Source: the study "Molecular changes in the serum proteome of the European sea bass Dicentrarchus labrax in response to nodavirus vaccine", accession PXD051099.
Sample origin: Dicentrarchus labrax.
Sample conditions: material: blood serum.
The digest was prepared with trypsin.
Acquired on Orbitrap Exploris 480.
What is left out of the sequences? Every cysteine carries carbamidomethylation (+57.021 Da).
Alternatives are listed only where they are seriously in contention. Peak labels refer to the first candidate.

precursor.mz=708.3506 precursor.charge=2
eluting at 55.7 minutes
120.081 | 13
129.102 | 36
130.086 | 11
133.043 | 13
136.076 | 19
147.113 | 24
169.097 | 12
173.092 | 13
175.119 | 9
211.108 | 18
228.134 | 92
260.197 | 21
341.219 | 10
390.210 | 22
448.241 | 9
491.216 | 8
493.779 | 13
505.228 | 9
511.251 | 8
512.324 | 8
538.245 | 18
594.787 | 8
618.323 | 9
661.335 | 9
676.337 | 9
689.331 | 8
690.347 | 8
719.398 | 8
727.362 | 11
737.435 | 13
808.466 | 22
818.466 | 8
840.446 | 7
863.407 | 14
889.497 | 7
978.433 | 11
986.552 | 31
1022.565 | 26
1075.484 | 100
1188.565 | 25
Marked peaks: 175.119 is y1 | 390.210 is y4 | 618.323 is y6 | 863.407 is y8 | 978.433 is y9 | 1075.484 is y10 | 538.245 is y10(2+) | 1188.565 is y11 | 594.787 is y11(2+) | 228.134 is b2 | 341.219 is b3 | 211.108 is b2-NH3
Peptide matches:
1. VQLPDNMIDGSAR [0.99]
Modifications: none
Calculated mass: 1414.6875 Da
Intensity explained: 47%
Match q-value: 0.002
Measured neutral mass: 1414.687 Da
Termini: one end was not made by the enzyme
Order not shown by the fragments: V1-Q2, N6-M7, I8-D9, G10-A12